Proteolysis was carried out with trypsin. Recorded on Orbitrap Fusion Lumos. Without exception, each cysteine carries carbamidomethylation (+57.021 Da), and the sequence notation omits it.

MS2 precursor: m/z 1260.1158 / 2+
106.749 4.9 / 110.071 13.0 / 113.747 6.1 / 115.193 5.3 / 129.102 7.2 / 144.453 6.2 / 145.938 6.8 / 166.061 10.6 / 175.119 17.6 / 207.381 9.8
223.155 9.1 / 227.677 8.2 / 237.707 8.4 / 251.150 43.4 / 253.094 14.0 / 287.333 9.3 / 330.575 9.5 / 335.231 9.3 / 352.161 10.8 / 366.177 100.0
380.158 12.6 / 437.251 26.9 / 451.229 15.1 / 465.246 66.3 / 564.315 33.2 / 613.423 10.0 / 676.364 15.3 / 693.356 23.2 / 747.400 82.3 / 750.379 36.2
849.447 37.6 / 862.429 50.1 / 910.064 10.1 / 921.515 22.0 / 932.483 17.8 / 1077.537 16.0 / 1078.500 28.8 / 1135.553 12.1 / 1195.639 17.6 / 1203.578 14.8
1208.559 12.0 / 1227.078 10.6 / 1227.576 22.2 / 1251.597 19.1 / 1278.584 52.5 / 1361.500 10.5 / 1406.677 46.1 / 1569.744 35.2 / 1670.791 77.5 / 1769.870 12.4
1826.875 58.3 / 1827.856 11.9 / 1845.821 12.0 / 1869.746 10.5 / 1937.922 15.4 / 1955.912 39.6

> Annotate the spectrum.
y1 +R = 175.119, y6 = 676.364, y7 +A = 747.400, y8 +D = 862.429, y10 +TD = 1078.500, y12 +AE = 1278.584, y13 +K = 1406.677, y14 +Y = 1569.744, y15 +T = 1670.791, y16 +V = 1769.870, y17 +G = 1826.875, y18 +E = 1955.912, y20++ +VV = 1077.537, y22++ +HD = 1203.578, b2 +LH = 251.150, b3 +D = 366.177, b4 +V = 465.246, b5 +V = 564.315, b6 +E = 693.356, b7 +G = 750.379, b8 +V = 849.447, y18-H2O = 1937.922, b9-H2O = 932.483, a2 = 223.155, a4 = 437.251, p-NH3++ = 1251.597, int. HD = 253.094, int. HDV = 352.161, int. HDVV = 451.229, immonium H = 110.071

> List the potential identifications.
LHDVVEGVTYKAETDDATGLTER (99%)

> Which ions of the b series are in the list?
b2, b3, b4, b5, b6, b7 and b8.

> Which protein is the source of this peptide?
DNA-directed RNA polymerase subunit beta' (rpoC, A0A2G9IHY2), residues 1053 to 1075.